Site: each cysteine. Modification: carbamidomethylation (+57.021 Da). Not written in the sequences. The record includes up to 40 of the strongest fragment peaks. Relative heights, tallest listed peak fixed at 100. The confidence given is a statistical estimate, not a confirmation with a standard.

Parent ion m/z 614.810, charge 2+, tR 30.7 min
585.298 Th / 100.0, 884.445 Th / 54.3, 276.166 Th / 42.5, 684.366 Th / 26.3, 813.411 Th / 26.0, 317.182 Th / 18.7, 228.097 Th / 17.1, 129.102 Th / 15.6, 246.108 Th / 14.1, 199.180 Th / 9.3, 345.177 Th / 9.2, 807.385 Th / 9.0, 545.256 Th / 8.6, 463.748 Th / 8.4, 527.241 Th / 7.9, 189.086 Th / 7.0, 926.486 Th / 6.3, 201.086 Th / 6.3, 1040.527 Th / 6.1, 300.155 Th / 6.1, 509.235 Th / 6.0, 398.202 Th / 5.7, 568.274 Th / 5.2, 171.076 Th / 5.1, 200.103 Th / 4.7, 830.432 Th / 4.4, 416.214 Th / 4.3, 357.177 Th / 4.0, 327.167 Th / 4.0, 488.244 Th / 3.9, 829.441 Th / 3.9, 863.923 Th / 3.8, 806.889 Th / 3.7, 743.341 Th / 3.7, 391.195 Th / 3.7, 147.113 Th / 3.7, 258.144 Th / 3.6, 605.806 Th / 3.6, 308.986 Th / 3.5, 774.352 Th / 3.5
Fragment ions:
| m/z | ion |
|---|---|
| 171.08 | b2-H2O |
| 189.09 | b2 |
| 201.09 | internal-AE |
| 228.10 | b3-H2O |
| 246.11 | b3 |
| 258.14 | internal-TGV |
| 276.17 | y2 |
| 300.16 | internal-VAE |
| 317.18 | a4 |
| 327.17 | b4-H2O |
| 345.18 | b4 |
| 357.18 | internal-GVAE |
| 391.20 | y3 |
| 398.20 | b5-H2O |
| 416.21 | b5 |
| 488.24 | y4 |
| 527.24 | b6-H2O |
| 545.26 | b6 |
| 568.27 | y5-NH3 |
| 585.30 | y5 |
| 605.81 | parent-H2O++ |
| 684.37 | y6 |
| 813.41 | y7 |
| 884.45 | y8 |
| 1040.53 | y10 |
Possible sequences: {"STGVAEVPPDTR": 0.99}
Elemental formula: C51H85N15O20
Monoisotopic mass: 1227.6095 Da
Bond coverage: 9 of 11
From protein: Gamma-tubulin complex component 5 (TUBGCP5, Q96RT8)
Protein positions: 417-428
Observed mass: 1227.605 Da
Stretches of unproven order: S1-T2, T11-R12

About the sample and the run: The sample derives from Homo sapiens. Fragment ions were generated by HCD.